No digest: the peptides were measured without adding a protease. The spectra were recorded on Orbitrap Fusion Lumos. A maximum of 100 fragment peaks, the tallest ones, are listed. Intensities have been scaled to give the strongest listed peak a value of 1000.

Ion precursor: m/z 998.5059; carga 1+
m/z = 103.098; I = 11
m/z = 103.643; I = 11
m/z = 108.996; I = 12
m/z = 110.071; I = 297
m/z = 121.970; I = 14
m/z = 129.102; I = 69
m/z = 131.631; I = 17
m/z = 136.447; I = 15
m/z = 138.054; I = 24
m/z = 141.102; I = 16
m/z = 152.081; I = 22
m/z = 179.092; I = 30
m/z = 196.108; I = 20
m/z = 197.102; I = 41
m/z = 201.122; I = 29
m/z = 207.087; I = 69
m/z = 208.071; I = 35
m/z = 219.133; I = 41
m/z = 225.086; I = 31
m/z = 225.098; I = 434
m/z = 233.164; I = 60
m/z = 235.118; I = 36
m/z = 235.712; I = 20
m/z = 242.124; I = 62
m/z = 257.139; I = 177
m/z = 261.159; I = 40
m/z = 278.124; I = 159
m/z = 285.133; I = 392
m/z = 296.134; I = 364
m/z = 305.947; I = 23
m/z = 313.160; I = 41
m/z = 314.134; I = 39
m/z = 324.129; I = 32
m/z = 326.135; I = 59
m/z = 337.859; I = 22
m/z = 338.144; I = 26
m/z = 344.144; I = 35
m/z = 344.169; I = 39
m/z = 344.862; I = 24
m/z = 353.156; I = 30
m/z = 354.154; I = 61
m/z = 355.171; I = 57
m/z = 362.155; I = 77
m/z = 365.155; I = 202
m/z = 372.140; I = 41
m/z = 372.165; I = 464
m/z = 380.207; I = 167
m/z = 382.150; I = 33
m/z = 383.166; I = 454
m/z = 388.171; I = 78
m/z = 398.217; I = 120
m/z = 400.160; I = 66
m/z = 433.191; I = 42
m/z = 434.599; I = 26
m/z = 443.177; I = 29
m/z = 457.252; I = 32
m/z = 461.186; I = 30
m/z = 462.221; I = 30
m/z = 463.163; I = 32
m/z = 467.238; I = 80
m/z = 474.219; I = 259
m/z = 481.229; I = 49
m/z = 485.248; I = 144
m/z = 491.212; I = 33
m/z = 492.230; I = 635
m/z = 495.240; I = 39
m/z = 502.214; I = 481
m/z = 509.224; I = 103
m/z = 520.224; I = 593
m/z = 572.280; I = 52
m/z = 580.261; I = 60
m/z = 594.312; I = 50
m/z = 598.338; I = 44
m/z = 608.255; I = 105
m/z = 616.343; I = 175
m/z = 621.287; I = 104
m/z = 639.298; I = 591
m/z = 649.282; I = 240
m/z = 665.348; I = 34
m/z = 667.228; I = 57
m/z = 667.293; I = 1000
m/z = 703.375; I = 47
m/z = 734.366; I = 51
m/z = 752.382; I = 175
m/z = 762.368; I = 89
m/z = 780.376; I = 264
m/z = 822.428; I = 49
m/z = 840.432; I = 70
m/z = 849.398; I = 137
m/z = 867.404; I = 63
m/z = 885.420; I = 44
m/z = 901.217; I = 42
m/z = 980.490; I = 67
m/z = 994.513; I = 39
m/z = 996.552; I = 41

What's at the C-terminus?
L/I, leucine or isoleucine.

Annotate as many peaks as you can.
  219.133 y2
  616.343 y5
  703.375 y6
  840.432 y7
  296.134 b3
  383.166 b4
  520.224 b5
  667.293 b6
  780.376 b7
  867.404 b8
  201.122 y2-H2O
  598.338 y5-H2O
  822.428 y7-H2O
  365.155 b4-H2O
  502.214 b5-H2O
  649.282 b6-H2O
  762.368 b7-H2O
  849.398 b8-H2O
  355.171 a4
  492.230 a5
  639.298 a6
  752.382 a7
  980.490 p-H2O
  197.102 int(HS-CO)
  207.087 int(HS-H2O)
  225.098 int(HS)
  233.164 int(FI-CO)
  257.139 int(HF-CO)
  261.159 int(FI)
  285.133 int(HF)
  344.144 int(HSH-H2O)
  354.154 int(SHF-H2O)
  362.155 int(HSH)
  372.165 int(SHF)
  398.217 int(HFI)
  433.191 int(AHSH)
  485.248 int(SHFI)
  509.224 int(HSHF)
  110.071 imm. H

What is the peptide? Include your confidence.
SAHSHFISL
Assignment confidence: very high